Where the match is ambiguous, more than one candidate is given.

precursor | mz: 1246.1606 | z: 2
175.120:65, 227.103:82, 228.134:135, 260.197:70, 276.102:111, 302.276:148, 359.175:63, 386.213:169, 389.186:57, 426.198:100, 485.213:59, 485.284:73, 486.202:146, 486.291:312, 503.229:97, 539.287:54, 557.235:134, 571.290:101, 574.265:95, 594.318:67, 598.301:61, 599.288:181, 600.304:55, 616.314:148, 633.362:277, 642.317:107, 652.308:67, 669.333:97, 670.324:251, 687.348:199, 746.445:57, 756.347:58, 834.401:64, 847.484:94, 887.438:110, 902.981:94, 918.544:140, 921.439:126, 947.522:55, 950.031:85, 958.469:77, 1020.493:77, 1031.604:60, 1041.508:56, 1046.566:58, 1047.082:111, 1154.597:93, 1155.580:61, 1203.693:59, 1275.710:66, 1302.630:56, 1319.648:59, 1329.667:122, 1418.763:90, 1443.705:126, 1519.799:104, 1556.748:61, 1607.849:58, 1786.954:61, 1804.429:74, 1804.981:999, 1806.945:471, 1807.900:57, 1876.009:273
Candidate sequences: {"SGMLNLAPTSTGSATAIATIFPELK": "99%"}
Mods: none
Monoisotopic mass: 2490.3040 Da
Bonds covered: 13 of 24
Protein: Glyceraldehyde-3-phosphate dehydrogenase (Esi_0090_0074, D8LTZ6)
Protein positions: 209-233
Residues the ladder does not order: S1-M3, P8-A14, T15-A16, P22-E23, L24-K25
What each peak is:
y2	260.197
y4	486.291
y5	633.362
y6	746.445
y7	847.484
y8	918.544
y9	1031.604
y11	1203.693
y18	1804.981
y18++	902.981
y19	1876.009
b3	276.102
b4	389.186
b5	503.229
b6	616.314
b7	687.348
y18-H2O	1786.954
b5-H2O	485.213
b5-NH3	486.202
b6-H2O	598.301
b6-NH3	599.288
b7-H2O	669.333
b7-NH3	670.324
b17-NH3	1556.748
internal-PE	227.103
internal-LN	228.134
internal-MLN	359.175

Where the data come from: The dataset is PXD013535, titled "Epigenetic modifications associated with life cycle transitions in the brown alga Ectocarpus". Species of origin: Ectocarpus siliculosus. Sample details: strain: Ec32; material: histones from isolated nuclei; extract: acid-extracted histones, SDS-PAGE gel band, protease digest. The protease used was trypsin. Instrument: Q Exactive HF-X (fragmentation by HCD).